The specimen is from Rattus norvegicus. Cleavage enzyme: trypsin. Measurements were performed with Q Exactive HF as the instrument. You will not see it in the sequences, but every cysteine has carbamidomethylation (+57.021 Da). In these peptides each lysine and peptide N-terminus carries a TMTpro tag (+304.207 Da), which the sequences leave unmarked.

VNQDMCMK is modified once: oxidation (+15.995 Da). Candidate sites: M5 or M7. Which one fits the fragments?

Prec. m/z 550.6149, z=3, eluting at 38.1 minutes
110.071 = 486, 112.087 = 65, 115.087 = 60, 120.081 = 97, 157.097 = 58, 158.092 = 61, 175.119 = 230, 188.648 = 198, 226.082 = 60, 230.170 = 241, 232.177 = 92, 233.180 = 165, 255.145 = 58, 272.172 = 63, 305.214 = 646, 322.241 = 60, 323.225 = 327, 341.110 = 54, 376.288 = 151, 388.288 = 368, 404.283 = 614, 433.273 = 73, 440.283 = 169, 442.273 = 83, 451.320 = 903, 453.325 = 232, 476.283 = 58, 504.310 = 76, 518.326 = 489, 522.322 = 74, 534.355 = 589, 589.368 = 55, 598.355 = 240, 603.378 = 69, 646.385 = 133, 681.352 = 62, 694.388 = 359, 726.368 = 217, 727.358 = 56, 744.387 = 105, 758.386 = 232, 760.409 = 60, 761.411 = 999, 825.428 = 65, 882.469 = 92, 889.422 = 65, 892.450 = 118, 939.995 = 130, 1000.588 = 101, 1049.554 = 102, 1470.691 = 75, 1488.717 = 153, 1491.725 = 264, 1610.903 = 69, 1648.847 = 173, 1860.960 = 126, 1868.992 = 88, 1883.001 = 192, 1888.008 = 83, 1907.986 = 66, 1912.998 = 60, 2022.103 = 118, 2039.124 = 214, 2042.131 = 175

M7 fits y2 at 598.355, y3 at 758.386 and b5 at 892.450; the alternative, M5, fails to. The site is M7, that is, VNQDMCM(+15.99)K.

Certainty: almost certain
Interpreted peaks: 451.320 y1, 598.355 y2, 758.386 y3, 889.422 y4, 404.283 b1, 518.326 b2, 646.385 b3, 761.411 b4, 892.450 b5, 534.355 y2-CH4SO, 694.388 y3-CH4SO, 825.428 y4-CH4SO, 744.387 b4-NH3, 376.288 a1, 305.214 tag ion